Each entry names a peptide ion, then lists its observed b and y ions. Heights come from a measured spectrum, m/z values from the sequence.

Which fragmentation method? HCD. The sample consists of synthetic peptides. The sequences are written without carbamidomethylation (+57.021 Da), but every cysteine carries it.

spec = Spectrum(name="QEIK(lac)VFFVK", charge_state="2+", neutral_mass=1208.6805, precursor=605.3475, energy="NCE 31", data={147.113: (100, "y1"), 246.181: (62, "y2"), 258.108: (28, "b2"), 270.663: (1, "y4^2+"), 320.197: (3, "y5^2+"), 371.193: (13, "b3"), 393.250: (51, "y3"), 420.255: (20, "y6^2+"), 476.797: (17, "y7^2+"), 532.295: (5, "b8^2+"), 540.318: (69, "y4"), 541.318: (27, "y8^2+"), 571.309: (3, "b4"), 639.386: (67, "y5"), 670.377: (7, "b5"), 817.445: (6, "b6"), 839.503: (53, "y6"), 952.587: (27, "y7"), 964.514: (2, "b7"), 1081.629: (7, "y8")})

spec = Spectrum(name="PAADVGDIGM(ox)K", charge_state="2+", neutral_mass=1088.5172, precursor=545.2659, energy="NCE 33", data={147.113: (36, "y1"), 169.097: (47, "b2"), 240.134: (15, "b3"), 355.161: (17, "b4"), 454.230: (20, "b5"), 464.254: (6, "y4"), 511.251: (27, "b6"), 992.472: (100, "y10")})

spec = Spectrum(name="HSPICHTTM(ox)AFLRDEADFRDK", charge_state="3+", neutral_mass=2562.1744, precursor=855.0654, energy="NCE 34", data={147.113: (15, "y1"), 565.309: (100, "y4"), 576.276: (8, "y9^2+"), 680.336: (23, "y5"), 751.373: (10, "y6"), 880.416: (27, "y7"), 995.443: (52, "y8"), 1482.734: (8, "y12")})

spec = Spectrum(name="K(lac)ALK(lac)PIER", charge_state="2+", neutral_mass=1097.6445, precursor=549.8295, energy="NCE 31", data={175.119: (34, "y1"), 272.160: (42, "b2"), 304.162: (4, "y2"), 357.711: (1, "y5^2+"), 385.245: (47, "b3"), 414.253: (9, "y6^2+"), 417.246: (3, "y3"), 449.771: (1, "y7^2+"), 514.298: (100, "y4"), 585.361: (8, "b4"), 714.414: (38, "y5"), 795.497: (1, "b6"), 827.499: (74, "y6"), 898.536: (34, "y7")})

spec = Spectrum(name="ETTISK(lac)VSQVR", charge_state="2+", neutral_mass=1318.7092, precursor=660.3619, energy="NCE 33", data={175.119: (15, "y1"), 231.098: (4, "b2"), 274.187: (5, "y2"), 332.145: (6, "b3"), 394.735: (2, "y6^2+"), 402.246: (6, "y3"), 416.227: (1, "b7^2+"), 438.251: (3, "y7^2+"), 445.229: (1, "b4"), 489.278: (31, "y4"), 494.793: (1, "y8^2+"), 532.261: (1, "b5"), 588.346: (34, "y5"), 788.462: (23, "y6"), 875.495: (100, "y7"), 988.579: (20, "y8"), 1089.626: (15, "y9"), 1145.605: (1, "b10"), 1190.674: (1, "y10")})

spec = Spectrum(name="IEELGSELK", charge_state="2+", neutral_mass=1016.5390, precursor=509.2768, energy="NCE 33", data={147.113: (29, "y1"), 243.134: (73, "b2"), 260.197: (28, "y2"), 323.692: (3, "y6^2+"), 372.177: (22, "b3"), 389.239: (9, "y3"), 476.271: (19, "y4"), 485.261: (2, "b4"), 533.293: (60, "y5"), 629.314: (4, "b6"), 646.377: (44, "y6"), 775.420: (100, "y7"), 904.462: (81, "y8")})